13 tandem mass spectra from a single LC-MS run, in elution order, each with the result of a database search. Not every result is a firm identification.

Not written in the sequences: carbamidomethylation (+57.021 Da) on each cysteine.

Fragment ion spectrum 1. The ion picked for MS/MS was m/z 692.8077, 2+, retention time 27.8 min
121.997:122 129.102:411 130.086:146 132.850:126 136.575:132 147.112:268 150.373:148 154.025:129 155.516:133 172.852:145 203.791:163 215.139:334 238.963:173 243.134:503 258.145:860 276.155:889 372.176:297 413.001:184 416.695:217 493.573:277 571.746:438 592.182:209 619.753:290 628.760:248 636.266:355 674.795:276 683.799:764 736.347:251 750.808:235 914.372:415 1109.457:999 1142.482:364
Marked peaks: 147.112 = y(1), 276.155 = y(2), 914.372 = y(7), 1142.482 = y(9), 571.746 = y(9)++, 636.266 = y(10)++, 243.134 = b(2), 372.176 = b(3), 736.347 = b(6), 1109.457 = b(9), 619.753 = b(10)++, 129.102 = y(1)-H2O, 130.086 = y(1)-NH3, 258.145 = y(2)-H2O, 215.139 = a(2), 683.799 = precursor-H2O++
Hits: {"LEEVKDEEDEK with a sodium ion in place of a proton (+21.982 Da); the site is not settled": "good"}
Organism: Candida albicans

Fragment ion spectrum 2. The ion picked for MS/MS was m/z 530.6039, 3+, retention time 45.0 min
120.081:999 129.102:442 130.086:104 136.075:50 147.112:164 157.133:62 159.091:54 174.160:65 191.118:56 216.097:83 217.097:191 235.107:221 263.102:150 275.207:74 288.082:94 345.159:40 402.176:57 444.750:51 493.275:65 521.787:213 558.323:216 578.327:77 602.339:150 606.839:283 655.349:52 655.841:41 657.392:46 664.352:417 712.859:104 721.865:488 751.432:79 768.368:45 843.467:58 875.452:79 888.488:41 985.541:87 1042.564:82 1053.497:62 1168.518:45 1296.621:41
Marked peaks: 147.112 = y(1), 275.207 = y(2), 751.432 = y(6), 888.488 = y(7), 444.750 = y(7)++, 985.541 = y(8), 493.275 = y(8)++, 1042.564 = y(9), 521.787 = y(9)++, 578.327 = y(10)++, 606.839 = y(11)++, 664.352 = y(12)++, 721.865 = y(13)++, 263.102 = b(2), 129.102 = y(1)-H2O, 130.086 = y(1)-NH3, 655.349 = y(12)-H2O++, 655.841 = y(12)-NH3++, 712.859 = y(13)-H2O++, 235.107 = a(2), 288.082 = int(DN(+0.98)G), 120.081 = imm. F
Hits: {"FDN(+0.98)GLGPHFESLKK": "firm"}
Elemental formula: C73H108N18O22
Monoisotopic mass: 1588.7886 Da
Explained intensity: 76%
Bonds covered: 10 of 13
Organism: Candida albicans

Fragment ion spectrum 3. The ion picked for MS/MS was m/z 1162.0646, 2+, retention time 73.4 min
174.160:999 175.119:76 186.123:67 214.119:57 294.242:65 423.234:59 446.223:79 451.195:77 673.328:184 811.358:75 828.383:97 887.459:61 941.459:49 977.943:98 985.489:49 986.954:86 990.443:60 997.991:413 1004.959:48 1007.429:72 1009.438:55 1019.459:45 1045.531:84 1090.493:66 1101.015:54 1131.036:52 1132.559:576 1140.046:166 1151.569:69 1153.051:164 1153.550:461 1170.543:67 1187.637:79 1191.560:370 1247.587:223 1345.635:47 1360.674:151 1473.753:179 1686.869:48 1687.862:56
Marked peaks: 175.119 = y(1), 423.234 = y(3), 673.328 = y(5), 887.459 = y(7), 1045.531 = y(9), 1132.559 = y(10), 1247.587 = y(11), 1360.674 = y(12), 1473.753 = y(13), 1686.869 = y(15), 214.119 = b(2), 1191.560 = b(11), 186.123 = a(2), 1153.051 = precursor-H2O++, 1153.550 = precursor-NH3++, 1687.862 = y(15) isotope
Hits: {"NVDANTNVLLDSGTTISYFTR with a sodium ion in place of a proton (+21.982 Da); the site is not settled": "good"}
Organism: Candida albicans

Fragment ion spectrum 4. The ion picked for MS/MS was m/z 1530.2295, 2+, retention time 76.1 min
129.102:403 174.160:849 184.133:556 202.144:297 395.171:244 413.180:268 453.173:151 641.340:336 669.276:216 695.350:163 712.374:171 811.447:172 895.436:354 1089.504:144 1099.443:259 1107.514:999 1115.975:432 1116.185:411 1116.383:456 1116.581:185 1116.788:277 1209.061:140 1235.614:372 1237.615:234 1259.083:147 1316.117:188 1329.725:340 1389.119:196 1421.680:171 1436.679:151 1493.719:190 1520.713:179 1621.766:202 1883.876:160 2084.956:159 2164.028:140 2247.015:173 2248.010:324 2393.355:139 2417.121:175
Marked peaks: 895.436 = y(9), 1107.514 = y(11), 1235.614 = y(12), 1421.680 = y(13), 1621.766 = y(15), 1883.876 = y(17), 2247.015 = y(20), 2417.121 = y(22), 1209.061 = y(22)++, 1493.719 = y(27)++, 641.340 = b(6), 712.374 = b(7), 811.447 = b(8), 1436.679 = b(13), 129.102 = y(1)-H2O, 1089.504 = y(11)-H2O, 695.350 = b(7)-NH3, 1520.713 = precursor-NH3++, 2248.010 = y(20) isotope
Hits: {"AWGINVAVYEAFDEAWKPDTSGTSSVEK as its M+2 isotope": "good"}
Elemental formula: C138H201N33O46
Monoisotopic mass: 3056.4403 Da
Explained intensity: 45%
Bonds covered: 10 of 27
Organism: Candida albicans

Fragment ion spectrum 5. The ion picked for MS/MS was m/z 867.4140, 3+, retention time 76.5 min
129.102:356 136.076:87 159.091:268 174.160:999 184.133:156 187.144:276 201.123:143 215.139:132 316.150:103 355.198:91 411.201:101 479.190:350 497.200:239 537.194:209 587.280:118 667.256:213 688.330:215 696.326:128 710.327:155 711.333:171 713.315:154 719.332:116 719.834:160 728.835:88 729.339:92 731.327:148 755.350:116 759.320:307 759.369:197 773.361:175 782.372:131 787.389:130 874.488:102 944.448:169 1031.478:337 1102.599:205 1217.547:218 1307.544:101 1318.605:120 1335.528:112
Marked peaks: 587.280 = y(4), 688.330 = y(5), 759.369 = y(6), 944.448 = y(8), 1031.478 = y(9), 1217.547 = y(10), 1318.605 = y(11), 215.139 = b(2), 129.102 = y(1)-H2O, 355.198 = b(4)-H2O, 187.144 = a(2), 497.200 = int(FN(+0.98)SF), 136.076 = imm. Y, 159.091 = imm. W
Hits: {"TITGVFN(+0.98)SFNSLTWSNAATYNYK": "tentative", "TITGVFNSFN(+0.98)SLTWSNAATYNYK": "tentative"}
Organism: Candida albicans

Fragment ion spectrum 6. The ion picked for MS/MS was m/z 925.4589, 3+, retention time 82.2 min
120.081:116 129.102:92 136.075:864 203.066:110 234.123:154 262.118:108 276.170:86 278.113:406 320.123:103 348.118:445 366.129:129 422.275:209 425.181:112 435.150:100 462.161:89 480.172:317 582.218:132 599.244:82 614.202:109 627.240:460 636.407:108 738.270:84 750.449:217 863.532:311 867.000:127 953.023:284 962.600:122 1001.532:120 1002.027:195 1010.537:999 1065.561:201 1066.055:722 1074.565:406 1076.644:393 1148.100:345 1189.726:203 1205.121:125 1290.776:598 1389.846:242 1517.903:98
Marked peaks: 422.275 = y(3), 636.407 = y(5), 750.449 = y(6), 863.532 = y(7), 962.600 = y(8), 1076.644 = y(9), 1189.726 = y(10), 1290.776 = y(11), 1389.846 = y(12), 1517.903 = y(13), 867.000 = y(15)++, 953.023 = y(17)++, 1010.537 = y(18)++, 1074.565 = y(19)++, 1148.100 = y(20)++, 1205.121 = y(21)++, 203.066 = b(2), 366.129 = b(3), 480.172 = b(4), 627.240 = b(5), 129.102 = y(1)-H2O, 1001.532 = y(18)-H2O++, 1002.027 = y(18)-NH3++, 1065.561 = y(19)-H2O++, 1066.055 = y(19)-NH3++, 348.118 = b(3)-H2O, 462.161 = b(4)-H2O, 738.270 = b(6)-NH3, 599.244 = a(5), 234.123 = int(NF-CO), 262.118 = int(NF), 276.170 = int(FK), 278.113 = int(YN), 425.181 = int(YNF), 120.081 = imm. F, 136.075 = imm. Y
Hits: {"DSYNFQN(+0.98)GDNTQVTLNVLNTIFKK": "firm"}
Elemental formula: C122H188N32O42
Monoisotopic mass: 2773.3559 Da
Explained intensity: 96%
Bonds covered: 17 of 23
Organism: Candida albicans

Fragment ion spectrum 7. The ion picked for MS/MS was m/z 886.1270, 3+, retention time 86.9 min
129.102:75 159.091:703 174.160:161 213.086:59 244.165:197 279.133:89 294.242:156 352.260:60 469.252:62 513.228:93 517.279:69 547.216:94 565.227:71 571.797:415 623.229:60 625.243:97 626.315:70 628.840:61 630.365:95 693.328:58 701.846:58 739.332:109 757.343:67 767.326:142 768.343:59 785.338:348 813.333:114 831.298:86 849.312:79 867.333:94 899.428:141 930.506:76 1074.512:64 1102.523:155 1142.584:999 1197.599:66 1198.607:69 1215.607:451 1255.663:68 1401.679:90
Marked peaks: 244.165 = y(2), 517.279 = y(4), 630.365 = y(5), 930.506 = y(8), 1142.584 = y(10), 571.797 = y(10)++, 1255.663 = y(11), 1102.523 = b(11), 1215.607 = b(12), 1401.679 = b(13), 129.102 = y(1)-H2O, 1197.599 = b(12)-H2O, 213.086 = int(PD), 513.228 = int(PDSNV), 626.315 = int(PDSNVI), 159.091 = imm. W, 1198.607 = b(12)-H2O isotope
Hits: {"LN(+0.98)VIVDTGSSDLWIPDSNVICIPK": "fair"}

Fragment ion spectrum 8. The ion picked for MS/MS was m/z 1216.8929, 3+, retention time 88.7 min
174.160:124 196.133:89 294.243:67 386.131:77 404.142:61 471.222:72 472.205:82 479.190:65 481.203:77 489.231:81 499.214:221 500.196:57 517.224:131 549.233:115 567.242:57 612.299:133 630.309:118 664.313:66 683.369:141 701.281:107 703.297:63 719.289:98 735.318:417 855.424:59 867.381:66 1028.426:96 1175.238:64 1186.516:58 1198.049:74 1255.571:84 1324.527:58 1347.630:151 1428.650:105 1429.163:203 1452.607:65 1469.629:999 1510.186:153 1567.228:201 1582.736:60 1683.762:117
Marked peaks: 683.369 = y(6), 855.424 = y(8), 1186.516 = y(11), 1469.629 = y(14), 735.318 = y(14)++, 1582.736 = y(15), 1683.762 = y(16), 1428.650 = y(26)++, 1510.186 = y(27)++, 404.142 = b(4), 517.224 = b(5), 630.309 = b(6), 1255.571 = b(11), 1452.607 = y(14)-NH3, 386.131 = b(4)-H2O, 499.214 = b(5)-H2O, 500.196 = b(5)-NH3, 612.299 = b(6)-H2O, 489.231 = a(5), 1429.163 = y(26)++ isotope
Hits: {"N(+0.98)SNSLIYYALDVYAYDVTIPGEGCNGDGTSYKK": "tentative", "NSN(+0.98)SLIYYALDVYAYDVTIPGEGCNGDGTSYKK": "speculative"}
Too few site-determining ions to place the modification firmly.
Organism: Candida albicans

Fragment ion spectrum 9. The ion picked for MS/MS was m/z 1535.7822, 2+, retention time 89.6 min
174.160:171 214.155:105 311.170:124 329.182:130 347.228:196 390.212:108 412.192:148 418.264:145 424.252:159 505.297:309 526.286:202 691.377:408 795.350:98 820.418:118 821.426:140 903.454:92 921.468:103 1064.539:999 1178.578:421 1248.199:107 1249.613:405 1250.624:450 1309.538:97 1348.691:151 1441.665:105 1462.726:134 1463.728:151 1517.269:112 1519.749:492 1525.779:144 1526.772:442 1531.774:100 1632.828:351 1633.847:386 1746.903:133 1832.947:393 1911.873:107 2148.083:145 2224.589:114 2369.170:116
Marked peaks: 347.228 = y(3), 418.264 = y(4), 505.297 = y(5), 691.377 = y(6), 820.418 = y(7), 1064.539 = y(9), 1178.578 = y(10), 1249.613 = y(11), 1348.691 = y(12), 1462.726 = y(13), 1519.749 = y(14), 1632.828 = y(15), 1832.947 = y(17), 2148.083 = y(20), 329.182 = b(3), 921.468 = b(9), 311.170 = b(3)-H2O, 424.252 = b(4)-H2O, 526.286 = b(5)-NH3, 903.454 = b(9)-H2O, 214.155 = a(2), 1525.779 = precursor-H2O++, 821.426 = y(7) isotope, 1250.624 = y(11) isotope, 1463.728 = y(13) isotope
Hits: {"QLSITGTGYSDISLLGNVANPFEWSASLK as its M+2 isotope": "firm"}
Elemental formula: C138H214N34O45
Monoisotopic mass: 3067.5502 Da
Explained intensity: 73%
Bonds covered: 15 of 28
Organism: Candida albicans

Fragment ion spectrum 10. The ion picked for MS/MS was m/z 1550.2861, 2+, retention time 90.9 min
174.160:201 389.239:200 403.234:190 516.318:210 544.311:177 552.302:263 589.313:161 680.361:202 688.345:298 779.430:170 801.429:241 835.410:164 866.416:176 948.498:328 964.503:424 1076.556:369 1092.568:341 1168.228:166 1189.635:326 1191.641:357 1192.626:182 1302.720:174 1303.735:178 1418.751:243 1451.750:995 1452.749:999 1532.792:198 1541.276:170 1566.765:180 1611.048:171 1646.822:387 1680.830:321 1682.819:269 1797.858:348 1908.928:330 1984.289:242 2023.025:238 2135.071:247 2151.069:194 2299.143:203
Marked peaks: 389.239 = y(3), 552.302 = y(4), 680.361 = y(5), 779.430 = y(6), 964.503 = y(8), 1092.568 = y(9), 1191.641 = y(10), 1451.750 = y(12), 1566.765 = y(13), 1680.830 = y(14), 1908.928 = y(16), 544.311 = b(5), 801.429 = b(7), 948.498 = b(8), 1076.556 = b(9), 1189.635 = b(10), 1302.720 = b(11), 1646.822 = b(14), 516.318 = a(5), 688.345 = int(PIGYWA), 1303.735 = b(11) isotope, 1452.749 = y(12) isotope
Hits: {"IPIGYWAFQLLDNDPYVQGQVQYLEK as its M+2 isotope": "firm"}
Elemental formula: C147H213N33O41
Monoisotopic mass: 3096.5597 Da
Explained intensity: 67%
Bonds covered: 16 of 25
Organism: Candida albicans

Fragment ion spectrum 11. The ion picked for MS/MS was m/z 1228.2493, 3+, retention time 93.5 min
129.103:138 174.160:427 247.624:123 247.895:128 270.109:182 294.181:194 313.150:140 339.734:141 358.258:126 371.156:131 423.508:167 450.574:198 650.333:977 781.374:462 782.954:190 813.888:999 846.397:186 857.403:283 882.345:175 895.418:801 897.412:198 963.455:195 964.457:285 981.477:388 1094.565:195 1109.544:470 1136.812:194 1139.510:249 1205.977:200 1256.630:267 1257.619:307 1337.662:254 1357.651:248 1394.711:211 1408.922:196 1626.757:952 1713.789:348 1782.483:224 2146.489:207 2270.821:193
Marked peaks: 294.181 = y(2), 650.333 = y(5), 781.374 = y(6), 895.418 = y(7), 1109.544 = y(9), 1256.630 = y(10), 1357.651 = y(11), 1626.757 = y(14), 813.888 = y(14)++, 1713.789 = y(15), 857.403 = y(15)++, 313.150 = b(4), 981.477 = b(10), 1094.565 = b(11), 1337.662 = b(13), 129.103 = y(1)-H2O, 963.455 = b(10)-H2O, 964.457 = b(10)-NH3, 270.109 = int(PGD), 371.156 = int(PGDT)
Hits: {"GPGTPTWNAVLGWSLDGTSASPGDTFTLNMPCVFK as its M+1 isotope": "good"}
Elemental formula: C165H245N41O51S2
Monoisotopic mass: 3680.7280 Da
Explained intensity: 66%
Bonds covered: 13 of 34
Organism: Candida albicans

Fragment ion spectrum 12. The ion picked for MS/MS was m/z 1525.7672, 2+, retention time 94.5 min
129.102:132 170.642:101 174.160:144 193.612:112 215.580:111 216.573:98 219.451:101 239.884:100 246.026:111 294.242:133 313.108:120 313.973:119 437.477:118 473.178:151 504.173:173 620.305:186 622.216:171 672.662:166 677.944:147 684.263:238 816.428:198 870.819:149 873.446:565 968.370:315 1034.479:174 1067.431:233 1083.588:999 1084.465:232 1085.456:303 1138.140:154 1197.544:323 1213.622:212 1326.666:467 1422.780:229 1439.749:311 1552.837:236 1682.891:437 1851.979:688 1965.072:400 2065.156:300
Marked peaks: 620.305 = y(5), 816.428 = y(7), 873.446 = y(8), 1083.588 = y(10), 1326.666 = y(12), 1439.749 = y(13), 1552.837 = y(14), 1851.979 = y(17), 1965.072 = y(18), 684.263 = b(6), 1084.465 = b(10), 1197.544 = b(11), 129.102 = y(1)-H2O, 504.173 = b(5)-NH3, 968.370 = b(9)-NH3, 1067.431 = b(10)-NH3
Hits: {"YGGNEYSDVVIGIELLNEPLGPVLNMDK as its M+2 isotope": "good"}
Elemental formula: C136H214N32O45S
Monoisotopic mass: 3047.5162 Da
Explained intensity: 59%
Bonds covered: 10 of 27
Organism: Candida albicans

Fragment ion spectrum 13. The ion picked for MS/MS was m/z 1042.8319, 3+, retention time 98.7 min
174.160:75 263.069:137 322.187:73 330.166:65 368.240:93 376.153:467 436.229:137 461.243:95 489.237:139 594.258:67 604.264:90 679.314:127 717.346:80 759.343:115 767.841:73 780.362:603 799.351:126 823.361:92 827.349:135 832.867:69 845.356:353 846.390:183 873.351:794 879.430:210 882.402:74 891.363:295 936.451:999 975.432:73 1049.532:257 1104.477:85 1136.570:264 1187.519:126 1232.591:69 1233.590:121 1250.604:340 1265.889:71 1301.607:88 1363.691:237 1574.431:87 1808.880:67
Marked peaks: 322.187 = y(2), 436.229 = y(3), 679.314 = y(5), 780.362 = y(6), 879.430 = y(7), 936.451 = y(8), 1049.532 = y(9), 1136.570 = y(10), 1250.604 = y(11), 1363.691 = y(12), 263.069 = b(2), 376.153 = b(3), 489.237 = b(4), 604.264 = b(5), 717.346 = b(6), 846.390 = b(7), 975.432 = b(8), 1104.477 = b(9), 1232.591 = y(11)-H2O, 1233.590 = y(11)-NH3, 1187.519 = b(10)-H2O, 461.243 = a(4), 330.166 = int(TID)
Hits: {"M(+15.99)DLIDLEEETIDTEVLNSLGVTQDNFR as its M+1 isotope": "firm"}
Elemental formula: C132H213N33O52S
Monoisotopic mass: 3124.4758 Da
Explained intensity: 65%
Bonds covered: 18 of 26
Organism: Candida albicans

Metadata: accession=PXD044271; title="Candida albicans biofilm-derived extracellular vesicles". In terms of species, the sample is from Candida albicans. Proteomic identification of proteins carried by extracellular vesicles isolated from 48-h biofilms of Candida albicans, used to study the vesicles' roles in caspofungin tolerance, biofilm detachment and proteolytic activity. The deposited run covers vesicles from strain SC5314. Enzyme used for proteolysis: trypsin. Data were collected on Q Exactive HF.